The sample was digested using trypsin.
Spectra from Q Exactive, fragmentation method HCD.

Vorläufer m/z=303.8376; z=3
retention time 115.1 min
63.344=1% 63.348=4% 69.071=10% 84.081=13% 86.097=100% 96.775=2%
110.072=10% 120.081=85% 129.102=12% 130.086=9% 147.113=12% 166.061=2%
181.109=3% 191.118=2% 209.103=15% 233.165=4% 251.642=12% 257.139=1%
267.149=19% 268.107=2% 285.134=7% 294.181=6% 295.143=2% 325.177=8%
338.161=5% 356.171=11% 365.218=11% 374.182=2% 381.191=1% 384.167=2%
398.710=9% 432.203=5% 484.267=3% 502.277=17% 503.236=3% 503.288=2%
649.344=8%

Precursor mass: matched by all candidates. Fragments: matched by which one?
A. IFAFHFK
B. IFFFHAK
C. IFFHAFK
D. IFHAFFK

Chosen: C (IFFHAFK).

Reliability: confident
Fragment matches:
| m/z | ion |
|---|---|
| 84.08 | imm. K-NH3 |
| 86.10 | imm. L/I |
| 110.07 | imm. H |
| 120.08 | imm. F |
| 129.10 | y1-H2O |
| 130.09 | y1-NH3 |
| 147.11 | y1 |
| 181.11 | int(HA-CO) |
| 209.10 | int(HA) |
| 233.17 | a2 |
| 251.64 | y4^2 |
| 257.14 | int(FH-CO) |
| 267.15 | int(FF-CO) |
| 285.13 | int(FH) |
| 294.18 | y2 |
| 295.14 | int(FF) |
| 325.18 | y5^2 |
| 356.17 | int(FHA) |
| 365.22 | y3 |
| 398.71 | y6^2 |
| 432.20 | int(FFH) |
| 484.27 | y4-H2O |
| 502.28 | y4 |
| 503.24 | int(FFHA) |
| 503.29 | y4+i |
| 649.34 | y5 |